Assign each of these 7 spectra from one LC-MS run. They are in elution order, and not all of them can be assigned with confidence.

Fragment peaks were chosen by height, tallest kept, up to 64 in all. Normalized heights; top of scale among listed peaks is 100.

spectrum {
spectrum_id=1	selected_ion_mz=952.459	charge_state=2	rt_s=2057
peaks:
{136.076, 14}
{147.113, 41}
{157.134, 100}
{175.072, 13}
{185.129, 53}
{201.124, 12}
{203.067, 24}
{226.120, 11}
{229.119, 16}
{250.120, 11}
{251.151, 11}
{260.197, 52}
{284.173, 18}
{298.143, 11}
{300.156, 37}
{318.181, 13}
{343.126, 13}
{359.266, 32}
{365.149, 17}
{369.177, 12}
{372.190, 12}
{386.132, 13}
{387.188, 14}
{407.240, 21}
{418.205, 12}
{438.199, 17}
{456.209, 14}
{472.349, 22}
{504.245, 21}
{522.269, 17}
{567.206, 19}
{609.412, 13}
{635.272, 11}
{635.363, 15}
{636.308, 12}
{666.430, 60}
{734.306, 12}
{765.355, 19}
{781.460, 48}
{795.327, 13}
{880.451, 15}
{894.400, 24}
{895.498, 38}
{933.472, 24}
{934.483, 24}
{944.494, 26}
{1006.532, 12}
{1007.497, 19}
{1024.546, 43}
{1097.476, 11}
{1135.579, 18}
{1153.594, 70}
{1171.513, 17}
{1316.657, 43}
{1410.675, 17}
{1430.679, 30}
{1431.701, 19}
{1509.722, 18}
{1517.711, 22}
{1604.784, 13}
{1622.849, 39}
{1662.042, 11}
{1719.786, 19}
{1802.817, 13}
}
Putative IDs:
  AIDSSNYEENN(deam)GHLVIK (confidence 99%)
Interpreted peaks:
157.134 a2
1153.594 y10
666.430 y6
185.129 b2
260.197 y2
781.460 y7
1316.657 y11
1024.546 y9
147.113 y1
895.498 y8
300.156 b3
359.266 y3
1430.679 y12
203.067 internal DS
1517.711 y13
472.349 y4
407.240 internal GHLV
1719.786 y15
1135.579 y10-18
365.149 internal SNY
229.119 internal ID
136.076 Imm-Y
387.188 b4
456.209 b5-18
609.412 y5
175.072 internal SS
1006.532 y9-18
369.177 b4-18
734.306 b7-17
201.124 internal ID-28
251.151 internal HL

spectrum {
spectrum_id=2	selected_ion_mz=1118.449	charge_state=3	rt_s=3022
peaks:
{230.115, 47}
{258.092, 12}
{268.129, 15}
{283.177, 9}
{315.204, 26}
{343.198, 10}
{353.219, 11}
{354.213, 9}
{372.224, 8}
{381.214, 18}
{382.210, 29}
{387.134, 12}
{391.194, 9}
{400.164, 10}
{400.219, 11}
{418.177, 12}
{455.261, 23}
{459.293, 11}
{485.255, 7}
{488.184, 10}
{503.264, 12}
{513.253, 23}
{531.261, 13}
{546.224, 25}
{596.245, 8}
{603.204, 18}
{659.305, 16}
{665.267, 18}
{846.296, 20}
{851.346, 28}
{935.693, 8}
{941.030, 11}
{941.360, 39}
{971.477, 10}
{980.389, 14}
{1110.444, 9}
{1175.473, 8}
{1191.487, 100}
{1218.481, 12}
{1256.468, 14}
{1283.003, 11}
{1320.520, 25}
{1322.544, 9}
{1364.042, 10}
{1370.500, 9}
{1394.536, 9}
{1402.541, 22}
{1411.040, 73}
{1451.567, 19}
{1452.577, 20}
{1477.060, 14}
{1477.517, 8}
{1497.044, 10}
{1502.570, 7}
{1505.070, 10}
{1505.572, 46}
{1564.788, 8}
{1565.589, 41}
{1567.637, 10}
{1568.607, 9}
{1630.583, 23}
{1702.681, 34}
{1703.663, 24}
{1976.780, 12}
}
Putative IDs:
  TAGIGMPC(cam)ETDQDC(cam)IHNMEPNEWC(cam)NSER selected as M+2 (confidence 80%)
  TAGIGMPC(cam)ETDQ(deam)DC(cam)IHNMEPNEWC(cam)NSER selected as M+1 (confidence 5%)
  anything else (confidence 15%)
Interpreted peaks (first sequence):
1191.487 y9
1411.040 y22^2+
230.115 b3
1505.572 y24^2+ 13C
1702.681 y13
382.210 b5-18
851.346 y6
315.204 a4
1320.520 y10
513.253 b6-18
1452.577 y11 13C
1451.567 y11
603.204 internal PC(cam)ETD
665.267 y5
980.389 y7
531.261 b6
258.092 internal PC(cam)
387.134 internal PC(cam)E
503.264 a6
400.219 b5
1505.070 y24^2+
488.184 internal PC(cam)ET
343.198 b4
391.194 y3
372.224 a5
596.245 y9^2+

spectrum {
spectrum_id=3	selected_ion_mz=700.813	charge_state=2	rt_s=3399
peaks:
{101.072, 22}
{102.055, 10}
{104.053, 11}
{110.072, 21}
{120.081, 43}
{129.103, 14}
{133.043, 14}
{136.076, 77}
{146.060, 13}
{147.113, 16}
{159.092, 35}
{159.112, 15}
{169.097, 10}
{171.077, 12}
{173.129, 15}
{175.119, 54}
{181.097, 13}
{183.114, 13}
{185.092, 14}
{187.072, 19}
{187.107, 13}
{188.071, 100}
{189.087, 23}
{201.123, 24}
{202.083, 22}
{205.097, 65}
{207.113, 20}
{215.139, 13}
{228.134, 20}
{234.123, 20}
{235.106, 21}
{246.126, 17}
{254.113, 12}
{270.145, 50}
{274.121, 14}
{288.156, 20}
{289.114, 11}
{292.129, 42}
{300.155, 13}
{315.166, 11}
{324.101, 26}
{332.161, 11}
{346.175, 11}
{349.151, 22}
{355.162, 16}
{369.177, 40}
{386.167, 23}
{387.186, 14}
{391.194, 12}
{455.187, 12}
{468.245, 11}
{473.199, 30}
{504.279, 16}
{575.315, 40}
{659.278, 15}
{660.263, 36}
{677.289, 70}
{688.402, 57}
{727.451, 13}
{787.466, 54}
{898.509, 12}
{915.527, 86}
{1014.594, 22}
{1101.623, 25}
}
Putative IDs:
  TSVYC(cam)LPSSNSW (confidence 90%)
Interpreted peaks:
136.076 Imm-Y
677.289 y6
205.097 y1
270.145 b3-18
292.129 y2
660.263 y6-17
159.092 Imm-W
473.199 internal PSSNS
386.167 internal PSSN
189.087 b2
288.156 b3
659.278 y6-18
274.121 y2-18
133.043 Imm-C(cam)
171.077 b2-18
289.114 internal SSN

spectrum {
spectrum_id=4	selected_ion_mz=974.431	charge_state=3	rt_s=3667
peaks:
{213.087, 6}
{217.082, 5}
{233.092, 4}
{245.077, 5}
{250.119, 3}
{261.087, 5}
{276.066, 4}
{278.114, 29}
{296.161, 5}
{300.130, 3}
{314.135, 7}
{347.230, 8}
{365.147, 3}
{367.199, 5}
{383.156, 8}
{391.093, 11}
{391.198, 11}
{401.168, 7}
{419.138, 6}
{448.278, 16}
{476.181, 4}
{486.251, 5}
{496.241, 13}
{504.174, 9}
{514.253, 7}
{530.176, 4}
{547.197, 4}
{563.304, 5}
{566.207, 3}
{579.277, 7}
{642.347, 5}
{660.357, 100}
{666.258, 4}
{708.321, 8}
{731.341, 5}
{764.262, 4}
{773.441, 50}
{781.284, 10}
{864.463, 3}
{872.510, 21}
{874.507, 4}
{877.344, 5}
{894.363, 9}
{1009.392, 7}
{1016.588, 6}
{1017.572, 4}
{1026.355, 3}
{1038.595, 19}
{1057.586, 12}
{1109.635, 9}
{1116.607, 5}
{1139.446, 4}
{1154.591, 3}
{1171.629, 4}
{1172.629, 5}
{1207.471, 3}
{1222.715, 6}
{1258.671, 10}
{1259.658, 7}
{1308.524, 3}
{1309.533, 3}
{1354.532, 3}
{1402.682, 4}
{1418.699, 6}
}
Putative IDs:
  YNIC(cam)DDIDESEFC(cam)SNGQVLPDTSIK selected as M+2 (confidence 99%)
Interpreted peaks:
660.357 y6
773.441 y7
278.114 b2
872.510 y8
448.278 y4
1057.586 y10
391.198 b3
391.093 internal C(cam)DD
1258.671 y12
781.284 b6
894.363 b7
504.174 internal IC(cam)DD
347.230 y3
1009.392 b8
514.253 internal PDTSI
314.135 internal PDT
401.168 internal PDTS
213.087 internal PD
1418.699 y13
419.138 internal C(cam)SNG
642.347 y6-18
563.304 y5
1172.629 y11 13C
217.082 internal ES
261.087 b2-17
877.344 b7-17
245.077 internal DE
666.258 b5
1171.629 y11
764.262 b6-17
276.066 internal C(cam)D
300.130 internal NGQ
250.119 a2

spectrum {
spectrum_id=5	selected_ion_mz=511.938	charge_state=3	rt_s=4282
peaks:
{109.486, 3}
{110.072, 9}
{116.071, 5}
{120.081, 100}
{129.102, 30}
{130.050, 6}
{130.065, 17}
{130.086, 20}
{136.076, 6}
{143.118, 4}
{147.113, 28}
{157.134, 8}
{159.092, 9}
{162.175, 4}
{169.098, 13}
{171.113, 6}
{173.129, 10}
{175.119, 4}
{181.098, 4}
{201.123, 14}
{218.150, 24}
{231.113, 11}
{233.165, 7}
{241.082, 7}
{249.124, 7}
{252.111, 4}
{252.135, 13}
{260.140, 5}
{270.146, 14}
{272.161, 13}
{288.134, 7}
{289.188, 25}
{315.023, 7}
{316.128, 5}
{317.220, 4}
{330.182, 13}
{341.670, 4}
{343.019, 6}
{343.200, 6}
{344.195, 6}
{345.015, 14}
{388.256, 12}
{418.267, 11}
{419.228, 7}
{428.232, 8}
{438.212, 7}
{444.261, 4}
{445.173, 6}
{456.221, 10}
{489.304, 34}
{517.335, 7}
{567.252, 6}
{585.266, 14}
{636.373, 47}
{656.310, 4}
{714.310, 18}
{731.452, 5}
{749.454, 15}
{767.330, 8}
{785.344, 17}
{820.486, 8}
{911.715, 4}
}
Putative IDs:
  PATWEEALFTVAAK (confidence 99%)
Interpreted peaks:
120.081 Imm-F
636.373 y6
489.304 y5
129.102 y1-18
147.113 y1
289.188 y3
218.150 y2
130.086 y1-17
714.310 b6
785.344 b7
749.454 y7
270.146 b3
201.123 y2-17
585.266 b5
169.098 b2
272.161 y3-17
252.135 b3-18
388.256 y4
231.113 internal FT-18
456.221 b4
159.092 Imm-W
428.232 a4
767.330 b7-18
820.486 y8
419.228 internal FTVA
249.124 internal FT
288.134 internal TW
438.212 b4-18
171.113 internal VA
445.173 internal WEE
567.252 b5-18
343.200 internal TVAA
731.452 y7-18
316.128 internal WE
260.140 internal TW-28
143.118 internal VA-28

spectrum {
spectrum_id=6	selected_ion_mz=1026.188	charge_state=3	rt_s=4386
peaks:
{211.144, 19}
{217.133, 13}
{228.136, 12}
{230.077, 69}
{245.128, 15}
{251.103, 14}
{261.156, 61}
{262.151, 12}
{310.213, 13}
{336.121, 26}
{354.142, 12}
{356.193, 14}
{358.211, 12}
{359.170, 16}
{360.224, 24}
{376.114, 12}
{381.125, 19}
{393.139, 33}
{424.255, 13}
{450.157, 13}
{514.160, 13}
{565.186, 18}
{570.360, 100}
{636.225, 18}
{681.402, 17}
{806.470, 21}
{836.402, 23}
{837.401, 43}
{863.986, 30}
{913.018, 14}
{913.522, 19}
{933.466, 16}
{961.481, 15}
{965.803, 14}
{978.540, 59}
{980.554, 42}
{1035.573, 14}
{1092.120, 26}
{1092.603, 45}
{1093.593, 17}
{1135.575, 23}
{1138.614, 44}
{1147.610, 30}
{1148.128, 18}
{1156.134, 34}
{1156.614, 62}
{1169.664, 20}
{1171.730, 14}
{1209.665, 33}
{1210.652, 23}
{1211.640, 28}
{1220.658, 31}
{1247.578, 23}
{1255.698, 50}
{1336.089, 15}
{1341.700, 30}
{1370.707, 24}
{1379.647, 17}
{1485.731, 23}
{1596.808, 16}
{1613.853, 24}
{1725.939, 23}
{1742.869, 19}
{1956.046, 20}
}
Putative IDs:
  NDYGDAQQNIMVDLATRPNFIQPLVNK selected as M+2 (confidence 98%)
Interpreted peaks:
570.360 y5
230.077 b2
261.156 y2
978.540 y17^2+
1255.698 y22^2+
1156.134 y20^2+
393.139 b3
1341.700 y24^2+
1147.610 y20-17^2+
1211.640 y21-17^2+
336.121 internal DYG
1092.120 y19^2+
360.224 y3
1725.939 y15
1169.664 y10
1956.046 y17
211.144 internal PL
913.522 y16^2+ 13C
565.186 b5
636.225 b6
681.402 y6-17
359.170 internal PNF
913.018 y16^2+
356.193 internal QNI
424.255 internal PLVN
310.213 internal PLV
450.157 b4
228.136 internal NI
376.114 b3-17

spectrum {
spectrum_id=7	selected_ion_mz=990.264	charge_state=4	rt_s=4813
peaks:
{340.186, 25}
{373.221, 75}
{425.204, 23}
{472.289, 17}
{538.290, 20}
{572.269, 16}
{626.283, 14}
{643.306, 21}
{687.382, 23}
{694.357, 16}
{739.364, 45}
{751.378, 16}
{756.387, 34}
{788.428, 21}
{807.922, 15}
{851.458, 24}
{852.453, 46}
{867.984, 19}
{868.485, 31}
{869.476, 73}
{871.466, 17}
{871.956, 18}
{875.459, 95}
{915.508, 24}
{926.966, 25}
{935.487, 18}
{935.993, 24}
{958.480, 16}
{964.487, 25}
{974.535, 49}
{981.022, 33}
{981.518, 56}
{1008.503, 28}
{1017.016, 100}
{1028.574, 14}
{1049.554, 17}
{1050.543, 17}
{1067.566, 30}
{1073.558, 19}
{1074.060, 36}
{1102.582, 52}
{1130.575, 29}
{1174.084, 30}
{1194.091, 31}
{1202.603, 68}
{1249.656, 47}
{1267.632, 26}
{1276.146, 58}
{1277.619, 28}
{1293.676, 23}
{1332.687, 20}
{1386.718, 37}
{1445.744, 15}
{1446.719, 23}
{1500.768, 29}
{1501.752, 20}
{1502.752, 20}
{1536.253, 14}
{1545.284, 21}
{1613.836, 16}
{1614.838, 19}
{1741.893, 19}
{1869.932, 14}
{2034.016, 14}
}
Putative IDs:
  LIATENNLPTPEIFGSNIYQQLNHFQVSTSQVPTR selected as M+1 (confidence 99%)
Interpreted peaks:
1017.016 y17^2+
875.459 y8
373.221 y3
869.476 b8
1202.603 y21^2+
1276.146 y22^2+
1102.582 y10
974.535 y9
1249.656 y11
852.453 b8-17
739.364 b7-17
1386.718 y12
1074.060 y18^2+ 13C
756.387 b7
1194.091 y21-17^2+
1174.084 y20^2+
1067.566 b10
1130.575 y19^2+
1500.768 y13
1008.503 y17-17^2+
1267.632 y22-17^2+
926.966 y16-17^2+
340.186 internal PEI
851.458 b8-18
935.993 y16^2+ 13C
1293.676 b12
687.382 y6
425.204 internal PTPE
788.428 y7
538.290 internal PTPEI
1332.687 y23^2+
1614.838 y14 13C
1073.558 y18^2+
1741.893 y15
935.487 y16^2+
871.466 y15^2+
472.289 y4
1049.554 b10-18
1050.543 b10-17
1613.836 y14
1445.744 y25^2+
1869.932 y16
1536.253 y27-17^2+

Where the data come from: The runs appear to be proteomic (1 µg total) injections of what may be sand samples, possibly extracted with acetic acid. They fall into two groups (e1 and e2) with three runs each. The digest was prepared with trypsin. For these spectra the fragmentation method was HCD.